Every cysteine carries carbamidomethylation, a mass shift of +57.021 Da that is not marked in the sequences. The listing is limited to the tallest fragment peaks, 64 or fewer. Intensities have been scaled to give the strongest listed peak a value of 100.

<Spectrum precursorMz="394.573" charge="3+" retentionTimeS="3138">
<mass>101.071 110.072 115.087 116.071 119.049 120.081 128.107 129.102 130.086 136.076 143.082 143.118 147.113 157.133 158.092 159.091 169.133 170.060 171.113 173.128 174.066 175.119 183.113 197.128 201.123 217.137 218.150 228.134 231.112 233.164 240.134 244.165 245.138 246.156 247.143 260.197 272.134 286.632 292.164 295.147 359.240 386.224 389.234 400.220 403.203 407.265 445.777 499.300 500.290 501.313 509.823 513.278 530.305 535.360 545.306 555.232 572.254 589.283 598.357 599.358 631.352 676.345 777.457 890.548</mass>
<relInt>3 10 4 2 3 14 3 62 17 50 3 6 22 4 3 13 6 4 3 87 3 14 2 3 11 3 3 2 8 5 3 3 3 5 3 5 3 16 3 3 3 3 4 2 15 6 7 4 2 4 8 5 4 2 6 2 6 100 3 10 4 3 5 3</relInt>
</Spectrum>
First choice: YKLNQKFIK
Assignment confidence: 99%
Modifications: none
Bonds covered: 7 of 8
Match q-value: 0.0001
Protein match: Epithelial cell adhesion molecule (Epcam, Q99JW5)
Residues: 174-182
Protein's organism: Mus musculus
Observed mass: 1180.697 Da
Order not fixed by the main ion series: N4-Q5
Fragment matches: 101.071 = immonium Q | 120.081 = immonium F | 129.102 = y1-H2O | 130.086 = y1-NH3 | 136.076 = immonium Y | 147.113 = y1 | 260.197 = y2 | 292.164 = b2 | 389.234 = y6++ | 407.265 = y3 | 445.777 = y7++ | 501.313 = y8-NH3++ | 509.823 = y8++ | 535.360 = y4 | 777.457 = y6 | 890.548 = y7

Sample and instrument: organism=Mus musculus. Protease used: trypsin.